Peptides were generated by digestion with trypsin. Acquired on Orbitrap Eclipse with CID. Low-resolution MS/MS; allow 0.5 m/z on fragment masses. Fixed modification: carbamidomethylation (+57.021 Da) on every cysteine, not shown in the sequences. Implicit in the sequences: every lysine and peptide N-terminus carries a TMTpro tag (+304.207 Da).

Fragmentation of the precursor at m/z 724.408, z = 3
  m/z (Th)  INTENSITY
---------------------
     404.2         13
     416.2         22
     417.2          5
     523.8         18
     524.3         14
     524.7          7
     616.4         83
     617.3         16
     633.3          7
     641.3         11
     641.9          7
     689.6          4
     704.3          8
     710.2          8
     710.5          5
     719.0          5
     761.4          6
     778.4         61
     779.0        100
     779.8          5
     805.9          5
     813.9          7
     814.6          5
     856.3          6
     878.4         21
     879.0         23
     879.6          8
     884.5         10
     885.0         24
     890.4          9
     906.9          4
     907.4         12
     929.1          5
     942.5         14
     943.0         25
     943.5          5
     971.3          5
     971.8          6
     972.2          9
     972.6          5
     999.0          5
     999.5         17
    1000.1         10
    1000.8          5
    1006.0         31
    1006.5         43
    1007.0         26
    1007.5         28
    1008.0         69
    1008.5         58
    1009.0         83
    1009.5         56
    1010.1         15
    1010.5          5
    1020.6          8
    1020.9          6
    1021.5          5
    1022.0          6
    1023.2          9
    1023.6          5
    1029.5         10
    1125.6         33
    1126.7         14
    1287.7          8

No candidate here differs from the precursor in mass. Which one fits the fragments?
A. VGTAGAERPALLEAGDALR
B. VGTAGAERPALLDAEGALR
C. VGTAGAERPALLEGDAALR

B
b and y ions with a match: 13 for A, 18 for B and 14 for C.

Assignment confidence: almost certain
Fragment matches: y_4 = 416.2 | y_6 = 616.4 | y_11 = 1125.6 | y_12++ = 641.3 | y_18++ = 884.5 | b_1 = 404.2 | b_4 = 633.3 | b_6 = 761.4 | b_7 = 890.4 | b_8++ = 523.8 | b_13++ = 778.4 | b_14++ = 813.9 | b_15++ = 878.4 | b_16++ = 907.4 | b_17++ = 943.0 | b_18++ = 999.5 | b_8-NH3 = 1029.5 | y_4 isotope = 417.2 | y_6 isotope = 617.3 | y_11 isotope = 1126.7